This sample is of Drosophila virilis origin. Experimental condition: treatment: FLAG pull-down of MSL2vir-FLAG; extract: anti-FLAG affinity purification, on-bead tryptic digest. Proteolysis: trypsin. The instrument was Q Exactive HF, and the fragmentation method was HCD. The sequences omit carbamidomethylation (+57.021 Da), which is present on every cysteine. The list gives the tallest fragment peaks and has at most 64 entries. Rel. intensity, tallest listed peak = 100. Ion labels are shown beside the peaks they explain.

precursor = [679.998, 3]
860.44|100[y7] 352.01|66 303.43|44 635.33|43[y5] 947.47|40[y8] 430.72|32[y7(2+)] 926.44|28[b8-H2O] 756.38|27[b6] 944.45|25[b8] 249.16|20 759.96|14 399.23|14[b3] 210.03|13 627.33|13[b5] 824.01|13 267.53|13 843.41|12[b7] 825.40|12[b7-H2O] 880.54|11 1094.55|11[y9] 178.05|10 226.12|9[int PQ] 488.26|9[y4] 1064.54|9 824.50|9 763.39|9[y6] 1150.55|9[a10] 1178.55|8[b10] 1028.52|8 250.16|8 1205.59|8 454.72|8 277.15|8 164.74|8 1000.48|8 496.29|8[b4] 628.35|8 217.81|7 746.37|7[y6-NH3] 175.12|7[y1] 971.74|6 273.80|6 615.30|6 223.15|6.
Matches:
1. RIEPMESTFSPQFNAQR	near certain, 99%
Modifications: none
Molecular formula: C88H136N26O28S
Intensity explained: 57%
Backbone bonds with an ion: 12 of 16
From protein: Nuclear pore complex protein Nup153 (Dvir\GJ14813, B4MEH1)
Position in protein: 184-200
Stretches of unproven order: R1-E3, N14-Q16